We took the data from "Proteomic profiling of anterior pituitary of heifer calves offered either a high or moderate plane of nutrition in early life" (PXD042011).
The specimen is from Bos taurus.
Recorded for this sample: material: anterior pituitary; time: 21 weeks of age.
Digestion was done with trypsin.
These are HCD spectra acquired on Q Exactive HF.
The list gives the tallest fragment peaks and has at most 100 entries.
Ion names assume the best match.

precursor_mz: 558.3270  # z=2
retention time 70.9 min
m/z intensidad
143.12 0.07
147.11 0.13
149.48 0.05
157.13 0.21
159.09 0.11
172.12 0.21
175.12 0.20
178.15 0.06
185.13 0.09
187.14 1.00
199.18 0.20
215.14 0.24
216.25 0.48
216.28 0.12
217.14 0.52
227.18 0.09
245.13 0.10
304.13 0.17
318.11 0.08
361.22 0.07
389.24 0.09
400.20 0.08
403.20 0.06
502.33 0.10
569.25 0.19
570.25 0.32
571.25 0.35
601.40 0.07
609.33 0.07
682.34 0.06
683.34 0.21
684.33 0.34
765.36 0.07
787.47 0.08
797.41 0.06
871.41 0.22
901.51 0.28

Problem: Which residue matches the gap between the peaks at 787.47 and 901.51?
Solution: Delta = 114.04; match: asparagine (N) (residue mass 114.04).

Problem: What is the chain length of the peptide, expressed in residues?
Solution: Number of residues: 9.

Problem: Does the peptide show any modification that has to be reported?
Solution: No modification to report.

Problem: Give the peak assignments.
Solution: 147.11 -> y1 +K, 389.24 -> y3 +LE, 502.33 -> y4 +L, 601.40 -> y5 +V, 787.47 -> y6 +W, 901.51 -> y7 +N, 215.14 -> b2 +TI, 187.14 -> a2, 400.20 -> int NWV, 159.09 -> W immonium

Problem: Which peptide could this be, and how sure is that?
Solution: TINWVLLEK
Confidence in the match: 0.99

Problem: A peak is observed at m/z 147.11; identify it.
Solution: The ion y1 accounts for m/z 147.11: the last residue (K), charge 1+.

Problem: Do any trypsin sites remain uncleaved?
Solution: No site was missed.

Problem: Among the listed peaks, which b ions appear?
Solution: b2.

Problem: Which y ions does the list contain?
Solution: y1, y3, y4, y5, y6 and y7.